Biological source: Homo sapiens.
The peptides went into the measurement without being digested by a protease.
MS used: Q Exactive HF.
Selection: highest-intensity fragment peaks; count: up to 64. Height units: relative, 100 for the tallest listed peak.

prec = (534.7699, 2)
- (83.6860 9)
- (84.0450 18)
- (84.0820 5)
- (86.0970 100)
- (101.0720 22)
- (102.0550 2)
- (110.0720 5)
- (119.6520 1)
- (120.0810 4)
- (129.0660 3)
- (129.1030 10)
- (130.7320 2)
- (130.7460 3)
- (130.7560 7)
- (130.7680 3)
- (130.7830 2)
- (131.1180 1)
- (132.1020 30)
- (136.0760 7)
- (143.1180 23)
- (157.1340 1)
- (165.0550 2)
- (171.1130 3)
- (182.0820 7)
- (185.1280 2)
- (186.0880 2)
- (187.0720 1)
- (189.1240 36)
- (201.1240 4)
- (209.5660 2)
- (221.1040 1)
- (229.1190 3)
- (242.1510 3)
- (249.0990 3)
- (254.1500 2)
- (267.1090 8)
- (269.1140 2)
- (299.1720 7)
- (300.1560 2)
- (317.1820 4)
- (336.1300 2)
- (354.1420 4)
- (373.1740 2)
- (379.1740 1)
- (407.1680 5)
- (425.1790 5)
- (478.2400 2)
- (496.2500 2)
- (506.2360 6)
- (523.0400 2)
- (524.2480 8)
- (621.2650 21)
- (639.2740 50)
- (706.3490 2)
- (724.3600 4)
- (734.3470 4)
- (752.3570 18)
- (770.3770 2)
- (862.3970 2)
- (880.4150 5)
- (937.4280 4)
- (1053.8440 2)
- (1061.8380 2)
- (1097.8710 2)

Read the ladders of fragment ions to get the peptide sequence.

The precursor ion at m/z 534.7699 carries charge 2+, so its neutral mass is 1067.525 Da.

For the y series, read from the C-terminus and start from water plus a proton (19.018):
y1 132.1020: +113.0842 = L/I
y2 189.1240: +57.0220 = G
y3 317.1820: +128.0580 = Q
Spacing between the final y ion and MH+: 751.35 = unidentified residues

We read the b series from the N-terminus, starting from a proton (1.007):
b2 267.1090: +266.1017 = a gap, perhaps E + H
b3 354.1420: +87.0330 = S
b4 425.1790: +71.0370 = A
b5 524.2480: +99.0690 = V
b6 639.2740: +115.0260 = D
b7 752.3570: +113.0830 = L/I
b8 880.4150: +128.0580 = Q
b9 937.4280: +57.0130 = G
What is left from the last b ion to MH+ less water: 113.09 = L/I

From these steps alone: {266.1017}SAVDLQGL. Leu and Ile weigh the same, so both are written L.

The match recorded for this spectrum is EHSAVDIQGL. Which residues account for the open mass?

266.1017 = EH (calculated 266.102)
Its calculated mass is 1067.525 Da, and the precursor gives 1067.525.

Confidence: 99%
Peaks accounted for: 132.10: y1, 189.12: y2, 317.18: y3, 267.11: b2, 354.14: b3, 425.18: b4, 524.25: b5, 639.27: b6, 752.36: b7, 880.42: b8, 937.43: b9, 171.11: y2-H2O, 299.17: y3-H2O, 300.16: y3-NH3, 249.10: b2-H2O, 336.13: b3-H2O, 407.17: b4-H2O, 506.24: b5-H2O, 621.27: b6-H2O, 734.35: b7-H2O, 862.40: b8-H2O, 102.06: a1, 496.25: a5, 724.36: a7, 186.09: int(QG), 201.12: int(DI-CO), 229.12: int(DI), 242.15: int(IQ), 373.17: int(SAVD), 84.05: imm(E-H2O), 86.10: imm(L/I), 101.07: imm(Q), 110.07: imm(H)